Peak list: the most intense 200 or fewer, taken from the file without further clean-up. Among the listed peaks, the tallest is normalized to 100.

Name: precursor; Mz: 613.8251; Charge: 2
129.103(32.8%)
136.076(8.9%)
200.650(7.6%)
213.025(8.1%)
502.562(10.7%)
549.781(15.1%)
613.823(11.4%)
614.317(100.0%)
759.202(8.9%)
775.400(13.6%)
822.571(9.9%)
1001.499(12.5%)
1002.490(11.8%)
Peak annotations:
775.400: y7
1001.499: y9 +PE
549.781: y10++ +P
129.103: y1-H2O
613.823: parent++
Peptide candidates: {"KPPEPGM(+15.99)EVVK": 0.90}
PTMs: oxidation on M7; Formula: C54H91N13O17S; Theoretical neutral mass: 1225.6377 Da; Intensity explained: 34%; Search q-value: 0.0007; From protein: Phosphoribosylformylglycinamidine synthase (Pfas, Q5SUR0); Residues: 441-451; Organism: Mus musculus; Order taken from the database: P3-E4, P5-K11

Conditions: The sample was taken from Mus musculus. Peptides were produced with trypsin as the protease. Acquisition: HCD on Orbitrap Exploris 480.